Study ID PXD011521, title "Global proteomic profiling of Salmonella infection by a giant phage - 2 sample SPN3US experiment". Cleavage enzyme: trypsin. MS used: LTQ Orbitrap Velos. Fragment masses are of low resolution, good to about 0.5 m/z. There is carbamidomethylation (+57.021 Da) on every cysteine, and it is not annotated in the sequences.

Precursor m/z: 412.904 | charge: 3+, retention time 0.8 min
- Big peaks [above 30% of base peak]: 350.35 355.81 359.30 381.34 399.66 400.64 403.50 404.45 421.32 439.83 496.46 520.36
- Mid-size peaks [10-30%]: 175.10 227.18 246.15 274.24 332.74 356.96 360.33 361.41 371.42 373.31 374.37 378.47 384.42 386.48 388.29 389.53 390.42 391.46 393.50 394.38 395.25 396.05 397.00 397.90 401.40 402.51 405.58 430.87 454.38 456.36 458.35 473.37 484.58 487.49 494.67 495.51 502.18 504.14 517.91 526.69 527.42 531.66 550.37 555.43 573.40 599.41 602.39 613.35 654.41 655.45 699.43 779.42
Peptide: HALVVGSDVLAR, probability 99%
Mods: none; Chemical formula: C54H93N17O16; Monoisotopic mass: 1235.6986 Da; Intensity explained: 33%; Bonds covered: 8 of 11; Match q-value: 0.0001
Peak identities: y1 = 175.10 | y2 = 246.15 | y3 = 359.30 | y4 = 458.35 | y5 = 573.40 | y11++ = 550.37 | b4 = 421.32 | b5 = 520.36 | b7++ = 332.74 | b8 = 779.42 | b8++ = 390.42 | b9++ = 439.83 | b10++ = 496.46 | b8-H2O++ = 381.34 | y3 isotope = 360.33